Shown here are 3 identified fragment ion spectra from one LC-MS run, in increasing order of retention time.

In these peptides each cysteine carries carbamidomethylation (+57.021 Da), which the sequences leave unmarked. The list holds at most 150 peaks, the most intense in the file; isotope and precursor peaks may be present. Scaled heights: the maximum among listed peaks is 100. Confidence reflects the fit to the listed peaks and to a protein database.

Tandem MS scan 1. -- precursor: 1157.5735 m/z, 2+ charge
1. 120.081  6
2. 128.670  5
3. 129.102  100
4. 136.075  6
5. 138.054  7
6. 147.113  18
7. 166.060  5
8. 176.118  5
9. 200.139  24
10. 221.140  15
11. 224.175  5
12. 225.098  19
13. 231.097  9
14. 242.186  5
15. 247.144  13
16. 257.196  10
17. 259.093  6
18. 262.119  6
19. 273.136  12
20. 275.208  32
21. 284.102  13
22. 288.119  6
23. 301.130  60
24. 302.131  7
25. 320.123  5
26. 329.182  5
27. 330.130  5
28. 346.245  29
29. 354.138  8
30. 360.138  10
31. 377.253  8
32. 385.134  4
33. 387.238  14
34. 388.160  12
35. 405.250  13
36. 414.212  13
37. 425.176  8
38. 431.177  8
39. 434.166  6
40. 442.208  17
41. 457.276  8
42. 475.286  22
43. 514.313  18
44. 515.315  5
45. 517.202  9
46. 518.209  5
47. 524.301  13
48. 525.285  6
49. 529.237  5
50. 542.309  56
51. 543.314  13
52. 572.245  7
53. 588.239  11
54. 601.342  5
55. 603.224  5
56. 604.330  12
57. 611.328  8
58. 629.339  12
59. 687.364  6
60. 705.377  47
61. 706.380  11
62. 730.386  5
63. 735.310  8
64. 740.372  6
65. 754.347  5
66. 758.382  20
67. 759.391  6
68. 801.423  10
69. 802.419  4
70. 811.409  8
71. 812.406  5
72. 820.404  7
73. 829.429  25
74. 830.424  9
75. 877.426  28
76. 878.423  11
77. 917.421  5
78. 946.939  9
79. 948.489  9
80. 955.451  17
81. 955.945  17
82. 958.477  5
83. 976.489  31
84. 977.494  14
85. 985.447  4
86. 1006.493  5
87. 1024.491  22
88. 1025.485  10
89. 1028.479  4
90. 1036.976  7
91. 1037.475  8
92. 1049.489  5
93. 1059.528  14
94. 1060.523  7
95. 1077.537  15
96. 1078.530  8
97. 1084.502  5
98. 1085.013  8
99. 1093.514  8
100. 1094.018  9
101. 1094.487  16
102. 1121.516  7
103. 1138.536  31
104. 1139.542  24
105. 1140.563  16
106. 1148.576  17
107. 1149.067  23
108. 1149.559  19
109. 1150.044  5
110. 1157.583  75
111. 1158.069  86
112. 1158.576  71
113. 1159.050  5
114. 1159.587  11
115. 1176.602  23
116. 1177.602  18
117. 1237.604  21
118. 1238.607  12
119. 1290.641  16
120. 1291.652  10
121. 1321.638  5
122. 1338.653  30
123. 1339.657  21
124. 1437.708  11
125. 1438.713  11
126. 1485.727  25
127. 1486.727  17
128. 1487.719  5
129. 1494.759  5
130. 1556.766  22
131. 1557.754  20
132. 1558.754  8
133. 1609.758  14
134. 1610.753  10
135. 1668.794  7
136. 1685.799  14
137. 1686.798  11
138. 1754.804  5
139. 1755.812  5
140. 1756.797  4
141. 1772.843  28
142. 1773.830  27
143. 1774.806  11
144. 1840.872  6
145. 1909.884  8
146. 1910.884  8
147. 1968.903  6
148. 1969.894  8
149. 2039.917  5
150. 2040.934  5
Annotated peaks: 147.113 is y1 +K | 275.208 is y2 +K | 346.245 is y3 +A | 475.286 is y4 +E | 604.330 is y5 +E | 705.377 is y6 +T | 820.404 is y7 +D | 877.426 is y8 +G | 1024.491 is y9 +F | 1138.536 is y10 +N | 1237.604 is y11 +V | 1338.653 is y12 +T | 1485.727 is y13 +F | 1556.766 is y14 +A | 1685.799 is y15 +E | 1772.843 is y16 +S | 1909.884 is y17 +H | 955.451 is y17++ | 1036.976 is y18++ +Y | 1093.514 is y19++ +L | 242.186 is b2 +KL | 405.250 is b3 +Y | 542.309 is b4 +H | 629.339 is b5 +S | 758.382 is b6 +E | 829.429 is b7 +A | 976.489 is b8 +F | 1077.537 is b9 +T | 1176.602 is b10 +V | 1290.641 is b11 +N | 1437.708 is b12 +F | 1609.758 is b14 +GD | 1968.903 is b17 +TEE | 2039.917 is b18 +A | 129.102 is y1-H2O | 257.196 is y2-H2O | 457.276 is y4-H2O | 687.364 is y6-H2O | 1006.493 is y9-H2O | 1121.516 is y10-NH3 | 1321.638 is y12-NH3 | 1668.794 is y15-NH3 | 1754.804 is y16-H2O | 946.939 is y17-NH3++ | 1028.479 is y18-NH3++ | 1085.013 is y19-NH3++ | 224.175 is b2-H2O | 387.238 is b3-H2O | 524.301 is b4-H2O | 525.285 is b4-NH3 | 611.328 is b5-H2O | 740.372 is b6-H2O | 811.409 is b7-H2O | 958.477 is b8-H2O | 1059.528 is b9-H2O | 377.253 is a3 | 514.313 is a4 | 601.342 is a5 | 730.386 is a6 | 801.423 is a7 | 948.489 is a8 | 1148.576 is prec-H2O++ | 200.139 is AK internal | 225.098 is HS internal | 231.097 is TE internal | 259.093 is EE internal | 262.119 is NF internal | 273.136 is YH-CO internal | 288.119 is SEA internal | 301.130 is YH internal | 320.123 is FGD internal | 329.182 is EAK internal | 330.130 is EEA internal | 354.138 is HSE internal | 360.138 is TEE internal | 388.160 is YHS internal | 414.212 is LYH internal | 425.176 is HSEA internal | 431.177 is TEEA internal | 434.166 is NFGD internal | 517.202 is YHSE internal | 120.081 is imm F | 136.075 is imm Y | 302.131 is YH internal isotope | 515.315 is a4 isotope | 518.209 is YHSE internal isotope | 543.314 is b4 isotope | 706.380 is y6 isotope | 759.391 is b6 isotope | 802.419 is a7 isotope | 812.406 is b7-H2O isotope | 878.423 is y8 isotope | 955.945 is y17++ isotope | 977.494 is b8 isotope | 1037.475 is y18++ isotope | 1060.523 is b9-H2O isotope | 1094.018 is y19++ isotope | 1139.542 is y10 isotope | 1177.602 is b10 isotope | 1238.607 is y11 isotope | 1291.652 is b11 isotope | 1339.657 is y12 isotope | 1438.713 is b12 isotope | 1486.727 is y13 isotope | 1487.719 is y13 2nd isotope | 1610.753 is b14 isotope | 1686.798 is y15 isotope | 1755.812 is y16-H2O isotope | 1910.884 is y17 isotope | 1969.894 is b17 isotope | 2040.934 is b18 isotope
Ranked matches:
  KLYHSEAFTVNFGDTEEAKK: 99%
Mass error: +2.0 ppm
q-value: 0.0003

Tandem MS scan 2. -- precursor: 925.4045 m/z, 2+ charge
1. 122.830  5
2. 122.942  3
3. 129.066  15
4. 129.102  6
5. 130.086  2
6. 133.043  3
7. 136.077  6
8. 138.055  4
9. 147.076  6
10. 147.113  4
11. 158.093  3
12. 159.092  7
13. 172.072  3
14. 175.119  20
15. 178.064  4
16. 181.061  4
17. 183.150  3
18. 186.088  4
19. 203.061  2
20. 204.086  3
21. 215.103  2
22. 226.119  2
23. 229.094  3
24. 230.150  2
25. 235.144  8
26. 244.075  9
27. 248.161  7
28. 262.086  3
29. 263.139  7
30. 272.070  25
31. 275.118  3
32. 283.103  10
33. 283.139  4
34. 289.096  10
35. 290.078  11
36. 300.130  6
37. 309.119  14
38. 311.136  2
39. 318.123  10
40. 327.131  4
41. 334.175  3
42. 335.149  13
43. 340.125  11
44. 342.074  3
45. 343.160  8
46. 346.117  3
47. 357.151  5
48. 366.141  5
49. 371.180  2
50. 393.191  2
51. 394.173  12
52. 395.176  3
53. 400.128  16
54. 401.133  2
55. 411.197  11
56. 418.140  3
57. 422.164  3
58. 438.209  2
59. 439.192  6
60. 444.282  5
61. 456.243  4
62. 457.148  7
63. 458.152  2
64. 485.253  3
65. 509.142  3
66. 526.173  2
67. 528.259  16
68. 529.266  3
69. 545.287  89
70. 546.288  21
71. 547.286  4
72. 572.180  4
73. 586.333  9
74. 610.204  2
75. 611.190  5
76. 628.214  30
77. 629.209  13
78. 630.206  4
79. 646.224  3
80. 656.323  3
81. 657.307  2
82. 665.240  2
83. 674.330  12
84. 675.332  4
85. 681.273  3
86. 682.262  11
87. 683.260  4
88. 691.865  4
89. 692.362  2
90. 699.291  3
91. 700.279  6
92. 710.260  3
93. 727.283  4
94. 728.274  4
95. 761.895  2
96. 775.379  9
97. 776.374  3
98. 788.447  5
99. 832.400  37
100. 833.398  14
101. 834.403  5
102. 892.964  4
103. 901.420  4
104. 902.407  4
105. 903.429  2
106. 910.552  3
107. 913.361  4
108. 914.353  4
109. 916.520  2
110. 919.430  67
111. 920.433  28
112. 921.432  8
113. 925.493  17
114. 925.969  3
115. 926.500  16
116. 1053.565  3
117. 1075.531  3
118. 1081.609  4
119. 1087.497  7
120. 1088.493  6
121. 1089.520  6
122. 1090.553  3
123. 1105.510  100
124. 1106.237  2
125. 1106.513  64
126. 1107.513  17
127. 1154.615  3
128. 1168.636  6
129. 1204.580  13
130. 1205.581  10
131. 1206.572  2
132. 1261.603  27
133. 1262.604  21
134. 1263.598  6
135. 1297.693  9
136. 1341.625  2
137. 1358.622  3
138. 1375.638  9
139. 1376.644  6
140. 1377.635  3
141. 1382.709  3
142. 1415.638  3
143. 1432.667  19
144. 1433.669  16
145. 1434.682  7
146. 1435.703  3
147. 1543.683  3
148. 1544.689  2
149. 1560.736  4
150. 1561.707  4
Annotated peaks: 175.119 is y1 +R | 335.149 is y2 +C | 545.287 is y4 +PI | 674.330 is y5 +E | 775.379 is y6 +T | 832.400 is y7 +G | 919.430 is y8 +S | 1105.510 is y9 +W | 1204.580 is y10 +V | 1261.603 is y11 +G | 1375.638 is y12 +N | 1432.667 is y13 +G | 1560.736 is y14 +Q | 290.078 is b2 +EC | 418.140 is b3 +Q | 646.224 is b6 +GNG | 158.093 is y1-NH3 | 318.123 is y2-NH3 | 528.259 is y4-NH3 | 656.323 is y5-H2O | 657.307 is y5-NH3 | 901.420 is y8-H2O | 902.407 is y8-NH3 | 1087.497 is y9-H2O | 1358.622 is y12-NH3 | 1415.638 is y13-NH3 | 272.070 is b2-H2O | 400.128 is b3-H2O | 457.148 is b4-H2O | 572.180 is b5-NH3 | 628.214 is b6-H2O | 727.283 is b7-H2O | 728.274 is b7-NH3 | 913.361 is b8-H2O | 914.353 is b8-NH3 | 262.086 is a2 | 172.072 is GN internal | 186.088 is QG internal | 229.094 is GNG internal | 289.096 is CQ internal | 300.130 is QGN internal | 346.117 is CQG internal | 357.151 is QGNG internal | 133.043 is imm C(cam) | 159.092 is imm W | 401.133 is b3-H2O isotope | 458.152 is b4-H2O isotope | 529.266 is y4-NH3 isotope | 546.288 is y4 isotope | 547.286 is y4 2nd isotope | 675.332 is y5 isotope | 833.398 is y7 isotope | 834.403 is y7 2nd isotope | 920.433 is y8 isotope | 921.432 is y8 2nd isotope | 1088.493 is y9-H2O isotope | 1106.513 is y9 isotope | 1107.513 is y9 2nd isotope | 1205.581 is y10 isotope | 1262.604 is y11 isotope | 1263.598 is y11 2nd isotope | 1376.644 is y12 isotope | 1433.669 is y13 isotope | 1434.682 is y13 2nd isotope
Ranked matches:
  ECQGNGVWSGTEPICR: 99%
Mass error: +3.3 ppm
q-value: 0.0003

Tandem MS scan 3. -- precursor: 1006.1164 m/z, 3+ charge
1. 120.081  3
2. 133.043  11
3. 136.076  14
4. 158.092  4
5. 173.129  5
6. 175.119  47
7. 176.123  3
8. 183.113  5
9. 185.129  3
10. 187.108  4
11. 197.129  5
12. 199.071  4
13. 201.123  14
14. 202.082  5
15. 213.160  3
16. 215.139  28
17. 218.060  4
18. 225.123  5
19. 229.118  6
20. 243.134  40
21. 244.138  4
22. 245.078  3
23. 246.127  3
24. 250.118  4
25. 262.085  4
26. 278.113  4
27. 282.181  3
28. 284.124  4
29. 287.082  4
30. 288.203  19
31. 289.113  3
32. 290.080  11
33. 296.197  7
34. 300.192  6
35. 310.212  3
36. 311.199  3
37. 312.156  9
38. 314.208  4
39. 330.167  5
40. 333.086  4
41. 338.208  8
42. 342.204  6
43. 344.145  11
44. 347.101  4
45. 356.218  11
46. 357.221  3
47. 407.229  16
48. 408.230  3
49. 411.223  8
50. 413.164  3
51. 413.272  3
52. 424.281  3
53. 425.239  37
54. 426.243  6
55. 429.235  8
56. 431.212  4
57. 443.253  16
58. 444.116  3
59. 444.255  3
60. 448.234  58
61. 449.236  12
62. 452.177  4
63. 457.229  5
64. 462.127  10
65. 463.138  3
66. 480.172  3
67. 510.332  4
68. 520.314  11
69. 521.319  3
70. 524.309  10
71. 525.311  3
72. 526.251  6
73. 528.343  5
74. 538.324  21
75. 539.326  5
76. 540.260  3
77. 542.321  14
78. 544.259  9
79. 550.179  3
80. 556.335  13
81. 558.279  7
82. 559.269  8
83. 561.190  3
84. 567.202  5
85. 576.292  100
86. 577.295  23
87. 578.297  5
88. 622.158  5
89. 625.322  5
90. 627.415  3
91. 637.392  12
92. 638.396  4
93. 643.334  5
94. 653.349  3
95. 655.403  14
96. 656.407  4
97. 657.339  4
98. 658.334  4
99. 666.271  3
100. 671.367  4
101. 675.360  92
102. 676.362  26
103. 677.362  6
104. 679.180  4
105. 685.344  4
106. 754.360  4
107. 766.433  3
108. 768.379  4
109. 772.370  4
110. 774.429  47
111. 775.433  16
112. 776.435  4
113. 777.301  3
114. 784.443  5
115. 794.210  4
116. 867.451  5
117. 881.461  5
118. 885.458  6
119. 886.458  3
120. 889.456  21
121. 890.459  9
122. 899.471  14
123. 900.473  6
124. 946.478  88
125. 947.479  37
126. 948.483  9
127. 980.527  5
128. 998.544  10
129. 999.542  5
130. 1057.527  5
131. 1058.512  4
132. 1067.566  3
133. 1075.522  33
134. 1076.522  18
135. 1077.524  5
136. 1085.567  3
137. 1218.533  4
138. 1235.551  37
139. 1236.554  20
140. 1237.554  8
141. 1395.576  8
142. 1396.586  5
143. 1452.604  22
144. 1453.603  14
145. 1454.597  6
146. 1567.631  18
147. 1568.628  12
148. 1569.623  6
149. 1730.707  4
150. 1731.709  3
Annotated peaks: 175.119 is y1 +R | 288.203 is y2 +I | 448.234 is y3 +C | 576.292 is y4 +Q | 675.360 is y5 +V | 774.429 is y6 +V | 889.456 is y7 +D | 946.478 is y8 +G | 1075.522 is y9 +E | 1235.551 is y10 +C | 1395.576 is y11 +C | 1452.604 is y12 +G | 1567.631 is y13 +D | 1730.707 is y14 +Y | 243.134 is b2 +EL | 356.218 is b3 +I | 443.253 is b4 +S | 556.335 is b5 +L | 655.403 is b6 +V | 784.443 is b7 +E | 899.471 is b8 +D | 998.544 is b9 +V | 1085.567 is b10 +S | 158.092 is y1-NH3 | 558.279 is y4-H2O | 559.269 is y4-NH3 | 658.334 is y5-NH3 | 1218.533 is y10-NH3 | 225.123 is b2-H2O | 338.208 is b3-H2O | 425.239 is b4-H2O | 538.324 is b5-H2O | 637.392 is b6-H2O | 766.433 is b7-H2O | 881.461 is b8-H2O | 980.527 is b9-H2O | 1067.566 is b10-H2O | 215.139 is a2 | 528.343 is a5 | 173.129 is IS-CO internal | 183.113 is IS-H2O internal | 187.108 is VS internal | 201.123 is IS internal | 202.082 is SN internal | 213.160 is LV internal | 218.060 is GC internal | 229.118 is VE internal | 245.078 is ED internal | 250.118 is NY-CO internal | 262.085 is CE-CO internal | 278.113 is NY internal | 282.181 is SLV-H2O internal | 289.113 is SSN internal | 290.080 is CE internal | 296.197 is LIS-H2O internal | 300.192 is SLV internal | 314.208 is LIS internal | 333.086 is DGC internal | 342.204 is LVE internal | 344.145 is VED internal | 347.101 is CEG internal | 429.235 is SLVE internal | 452.177 is SSNY internal | 457.229 is LVED internal | 462.127 is CEGD internal | 480.172 is SNYD internal | 133.043 is imm C(cam) | 136.076 is imm Y | 176.123 is y1 isotope | 244.138 is b2 isotope | 357.221 is b3 isotope | 426.243 is b4-H2O isotope | 444.255 is b4 isotope | 449.236 is y3 isotope | 539.326 is b5-H2O isotope | 577.295 is y4 isotope | 578.297 is y4 2nd isotope | 638.396 is b6-H2O isotope | 656.407 is b6 isotope | 676.362 is y5 isotope | 677.362 is y5 2nd isotope | 775.433 is y6 isotope | 776.435 is y6 2nd isotope | 890.459 is y7 isotope | 900.473 is b8 isotope | 947.479 is y8 isotope | 948.483 is y8 2nd isotope | 999.542 is b9 isotope | 1076.522 is y9 isotope | 1077.524 is y9 2nd isotope | 1236.554 is y10 isotope | 1237.554 is y10 2nd isotope | 1396.586 is y11 isotope | 1453.603 is y12 isotope | 1454.597 is y12 2nd isotope | 1568.628 is y13 isotope | 1569.623 is y13 2nd isotope | 1731.709 is y14 isotope
Ranked matches:
  ELISLVEDVSSNYDGCCEGDVVQCIR: 99%
Mass error: +0.5 ppm
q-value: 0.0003

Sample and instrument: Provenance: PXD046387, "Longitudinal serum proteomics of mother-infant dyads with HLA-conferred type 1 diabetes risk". The sample material stems from Homo sapiens. The sample: material: cord blood serum; clinical group: HLA-conferred type 1 diabetes risk; time: birth. The proteins had been digested by trypsin. Note that the data were acquired on Q Exactive HF with HCD fragmentation.